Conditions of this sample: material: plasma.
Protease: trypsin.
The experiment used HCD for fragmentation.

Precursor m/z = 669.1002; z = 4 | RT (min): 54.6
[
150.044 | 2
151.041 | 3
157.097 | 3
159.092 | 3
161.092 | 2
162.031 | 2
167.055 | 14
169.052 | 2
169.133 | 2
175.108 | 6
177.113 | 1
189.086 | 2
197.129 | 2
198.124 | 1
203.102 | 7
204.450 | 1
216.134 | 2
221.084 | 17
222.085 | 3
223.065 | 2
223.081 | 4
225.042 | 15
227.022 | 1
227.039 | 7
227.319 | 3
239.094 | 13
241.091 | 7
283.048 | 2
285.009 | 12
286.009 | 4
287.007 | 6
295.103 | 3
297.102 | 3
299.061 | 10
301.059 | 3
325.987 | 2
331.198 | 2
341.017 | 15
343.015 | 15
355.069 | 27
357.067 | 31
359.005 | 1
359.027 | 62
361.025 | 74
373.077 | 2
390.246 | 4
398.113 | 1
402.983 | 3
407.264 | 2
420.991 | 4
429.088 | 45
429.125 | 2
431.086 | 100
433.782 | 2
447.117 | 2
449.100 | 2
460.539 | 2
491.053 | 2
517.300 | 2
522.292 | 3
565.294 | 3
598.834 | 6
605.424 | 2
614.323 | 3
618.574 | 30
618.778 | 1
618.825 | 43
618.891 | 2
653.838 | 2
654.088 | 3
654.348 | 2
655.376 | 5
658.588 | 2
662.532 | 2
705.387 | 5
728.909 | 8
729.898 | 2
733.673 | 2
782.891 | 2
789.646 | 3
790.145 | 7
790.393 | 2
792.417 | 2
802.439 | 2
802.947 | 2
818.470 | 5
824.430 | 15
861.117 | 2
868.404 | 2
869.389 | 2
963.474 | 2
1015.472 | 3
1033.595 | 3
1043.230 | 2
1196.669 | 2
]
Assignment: TTPPVLDSDGSFFLYSKLTVDKSR [highly likely, 90%]
Modifications: none | Precursor error: +0.7 ppm | Backbone bonds with an ion: 9 of 23
Interpreted peaks: a2 175.11, b2 203.10, y3 390.25, y9^2+ 517.30, y10^2+ 598.83, y22^4+ 618.57, y22^4+ isotope 618.83, y11^2+ 655.38, y6 705.39, y12^2+ 728.91, y13^2+ 802.44, y13^2+ isotope 802.95, y7 818.47, y22^3+ 824.43, y9 1033.60, y10 1196.67